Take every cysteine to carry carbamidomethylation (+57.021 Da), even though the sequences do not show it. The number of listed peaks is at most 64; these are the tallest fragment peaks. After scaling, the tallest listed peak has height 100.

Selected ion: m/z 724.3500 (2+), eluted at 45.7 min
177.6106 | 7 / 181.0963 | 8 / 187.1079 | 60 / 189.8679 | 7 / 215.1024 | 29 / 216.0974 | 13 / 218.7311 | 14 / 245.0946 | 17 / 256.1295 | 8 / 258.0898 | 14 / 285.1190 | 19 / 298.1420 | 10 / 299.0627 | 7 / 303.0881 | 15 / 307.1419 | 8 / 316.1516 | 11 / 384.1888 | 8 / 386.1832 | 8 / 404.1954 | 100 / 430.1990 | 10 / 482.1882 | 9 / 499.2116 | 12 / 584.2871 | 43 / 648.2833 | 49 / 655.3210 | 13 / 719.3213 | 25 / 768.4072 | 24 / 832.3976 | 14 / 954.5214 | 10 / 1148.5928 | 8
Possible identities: {"DVTNSVLAPM[+15.9949]PCK": 0.98}
Mods: oxidation on M10
Calculated mass: 1446.6847 Da
Intensity explained: 79%
Bonds covered: 8 of 12
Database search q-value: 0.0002
Protein: 3-methylcrotonyl-CoA carboxylase subunit alpha (MccA) (KXV57_004123, A0A9P8NIW8)
Protein positions: 633-645
Taxon: Aspergillus fumigatus
Precursor neutral mass: 1446.685 Da
Stretches of unproven order: D1-V2, S5-V6, P9-M10, C12-K13
Annotation: a2 at 187.1079 | b2 at 215.1024 | internal TN at 216.0974 | internal PM[+15.9949] at 245.0946 | internal PC at 258.0898 | b3-H2O at 298.1420 | y2 at 307.1419 | b3 at 316.1516 | y3-H2O at 386.1832 | y3 at 404.1954 | b4 at 430.1990 | b5-H2O at 499.2116 | y5-CH4SO at 584.2871 | y5 at 648.2833 | y6-CH4SO at 655.3210 | y6 at 719.3213 | y7-CH4SO at 768.4072 | y7 at 832.3976

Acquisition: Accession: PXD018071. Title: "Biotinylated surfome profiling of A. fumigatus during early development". The sample derives from Aspergillus fumigatus CEA10. Experimental condition: strain: CEA10; extract: SDS buffer extract. The sample was digested using trypsin. MS used: Q Exactive HF.